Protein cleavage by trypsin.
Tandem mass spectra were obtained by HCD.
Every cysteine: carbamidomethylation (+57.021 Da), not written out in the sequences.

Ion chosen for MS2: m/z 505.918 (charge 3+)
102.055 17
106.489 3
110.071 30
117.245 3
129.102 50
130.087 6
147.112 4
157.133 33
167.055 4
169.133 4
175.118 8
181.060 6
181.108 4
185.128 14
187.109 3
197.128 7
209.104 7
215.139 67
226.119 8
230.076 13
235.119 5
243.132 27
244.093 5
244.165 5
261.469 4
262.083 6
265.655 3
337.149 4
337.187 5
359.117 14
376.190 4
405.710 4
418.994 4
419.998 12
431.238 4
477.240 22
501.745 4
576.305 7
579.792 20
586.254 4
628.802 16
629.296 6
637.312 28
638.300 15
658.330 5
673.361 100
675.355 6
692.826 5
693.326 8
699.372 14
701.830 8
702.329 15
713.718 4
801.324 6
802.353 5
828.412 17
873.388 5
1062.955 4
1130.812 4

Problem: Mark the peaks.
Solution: 175.118: y_1 +R, 376.190: y_3 +NS, 477.240: y_4 +T, 576.305: y_5 +V, 673.361: y_6 +P, 337.187: y_6++, 579.792: y_10++, 637.312: y_11++ +N(+0.98), 701.830: y_12++ +E, 243.132: b_2 +LE, 628.802: y_11-NH3++, 692.826: y_12-H2O++, 693.326: y_12-NH3++, 215.139: a_2, 169.133: PV-CO internal, 197.128: PV internal, 230.076: N(+0.98)N internal, 244.093: NE internal, 359.117: EN(+0.98)N internal, 102.055: immonium E

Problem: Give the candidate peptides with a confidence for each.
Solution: LEN(+0.98)NENKPVTNSR
Estimated probability: 85%
Next best: LENN(+0.98)ENKPVTNSR (5%); LENNEN(+0.98)KPVTNSR (5%)

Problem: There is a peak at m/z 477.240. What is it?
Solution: m/z 477.240: y_4, the last 4 residues (TNSR), charge 1+.

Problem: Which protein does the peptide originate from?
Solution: YTH domain-containing family protein 2 (YTHDF2, Q9Y5A9), residues 515 to 527.

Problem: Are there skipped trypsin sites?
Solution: Missed sites: 0.